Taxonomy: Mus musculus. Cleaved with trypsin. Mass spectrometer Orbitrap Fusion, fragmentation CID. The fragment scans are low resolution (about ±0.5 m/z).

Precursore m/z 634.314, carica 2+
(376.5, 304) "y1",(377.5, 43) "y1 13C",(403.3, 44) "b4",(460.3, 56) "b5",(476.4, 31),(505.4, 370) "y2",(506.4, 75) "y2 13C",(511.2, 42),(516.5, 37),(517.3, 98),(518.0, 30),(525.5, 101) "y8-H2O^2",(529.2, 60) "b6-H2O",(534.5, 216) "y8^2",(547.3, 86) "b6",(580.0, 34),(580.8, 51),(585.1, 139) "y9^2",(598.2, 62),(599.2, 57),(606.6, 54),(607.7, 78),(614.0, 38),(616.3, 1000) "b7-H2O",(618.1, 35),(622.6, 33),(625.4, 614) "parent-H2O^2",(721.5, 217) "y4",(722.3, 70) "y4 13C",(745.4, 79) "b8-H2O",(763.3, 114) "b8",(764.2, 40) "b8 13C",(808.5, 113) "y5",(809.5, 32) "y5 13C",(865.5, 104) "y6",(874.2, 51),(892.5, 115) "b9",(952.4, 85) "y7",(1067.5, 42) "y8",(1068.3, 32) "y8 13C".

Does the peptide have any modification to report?
Yes. Modification(s): a TMT 6/10/11-plex tag on K10.

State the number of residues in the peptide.
The peptide is 10 residues long.

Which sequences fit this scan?
1. VTDSGSSEEK[TMT6plex], probability 0.99